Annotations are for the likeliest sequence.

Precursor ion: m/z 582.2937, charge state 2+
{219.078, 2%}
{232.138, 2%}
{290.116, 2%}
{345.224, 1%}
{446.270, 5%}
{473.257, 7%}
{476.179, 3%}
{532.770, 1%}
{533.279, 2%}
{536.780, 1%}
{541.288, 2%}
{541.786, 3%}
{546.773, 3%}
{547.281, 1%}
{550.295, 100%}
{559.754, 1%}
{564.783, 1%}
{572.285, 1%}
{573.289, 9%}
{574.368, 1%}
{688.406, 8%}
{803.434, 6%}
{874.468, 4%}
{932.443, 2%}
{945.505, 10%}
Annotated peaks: 232.138 is y2 +GR, 345.224 is y3 +I, 446.270 is y4 +T, 574.368 is y5 +K, 688.406 is y6 +N, 803.434 is y7 +D, 874.468 is y8 +A, 945.505 is y9 +A, 473.257 is y9^2, 546.773 is y10^2 +M[+15.9949], 219.078 is b2 +AM[+15.9949], 290.116 is b3 +A, 476.179 is b5 +AD, 932.443 is b9, 550.295 is precursor-CH4SO^2, 573.289 is precursor-H2O^2
Assignment: AM[+15.9949]AADNKTIGR [near certain, 99%]
PTMs: oxidation on M2
Molecular formula: C46H82N16O17S
Precursor mass error: -3.1 ppm
Bond coverage: 9 of 10
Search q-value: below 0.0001
From protein: Chaperone protein DnaK (dnaK, A5FGL1)
Organism: Flavobacterium johnsoniae
Observed mass: 1162.573 Da
Order not shown by the fragments: G10-R11

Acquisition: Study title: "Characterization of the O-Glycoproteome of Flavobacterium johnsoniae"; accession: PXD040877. Derived from Flavobacterium johnsoniae UW101. Protease: trypsin. Note that the instrument was Orbitrap Fusion Lumos.